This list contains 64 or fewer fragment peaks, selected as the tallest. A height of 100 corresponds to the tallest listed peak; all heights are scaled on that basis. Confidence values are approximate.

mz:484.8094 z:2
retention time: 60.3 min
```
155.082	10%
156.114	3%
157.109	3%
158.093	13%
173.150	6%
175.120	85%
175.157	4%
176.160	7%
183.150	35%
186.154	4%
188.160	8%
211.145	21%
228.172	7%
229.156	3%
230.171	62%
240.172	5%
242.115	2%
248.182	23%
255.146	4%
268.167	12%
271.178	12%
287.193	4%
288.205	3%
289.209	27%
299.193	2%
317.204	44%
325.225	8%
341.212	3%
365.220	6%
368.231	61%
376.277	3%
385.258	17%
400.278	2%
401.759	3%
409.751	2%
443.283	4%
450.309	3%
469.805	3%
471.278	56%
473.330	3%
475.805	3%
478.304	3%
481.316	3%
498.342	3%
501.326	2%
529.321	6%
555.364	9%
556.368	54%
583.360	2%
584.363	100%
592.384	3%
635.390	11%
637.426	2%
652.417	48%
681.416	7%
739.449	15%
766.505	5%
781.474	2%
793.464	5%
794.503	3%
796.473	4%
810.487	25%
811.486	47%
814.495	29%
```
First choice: (+229.16)-SPGLPIR, probability 50%; alternatively (+229.16)-SPGLPLR, probability 50%
Mass alone cannot separate the I and L versions.
Ions assigned for the leading candidate: {"b4": 584.363, "y1": 175.120, "intact tag": 230.171, "y3-NH3": 368.231, "b3": 471.278, "a4": 556.368, "y6": 652.417, "b1": 317.204, "internal LP-CO": 183.150, "a1": 289.209, "internal LP": 211.145, "y3": 385.258, "y1-NH3": 158.093, "y2-NH3": 271.178, "internal PGL": 268.167, "y6-NH3": 635.390, "internal PG": 155.082, "y5": 555.364, "b5": 681.416, "internal PGLP": 365.220, "a6": 766.505, "a3": 443.283, "internal PGLPI": 478.304, "y4": 498.342, "b6": 794.503, "parent-H2O^2+": 475.805, "y1-H2O": 157.109, "y2": 288.205, "y4-NH3": 481.316}

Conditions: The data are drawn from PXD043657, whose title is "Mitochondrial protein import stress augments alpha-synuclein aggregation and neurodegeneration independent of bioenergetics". The biological material was derived from Mus musculus. Conditions of this sample: material: spinal cord, Triton X-100 insoluble fraction; extract: 0.5% Triton X-100 insoluble fraction. The sample was digested using trypsin. What were the spectra measured on? Orbitrap Fusion Lumos.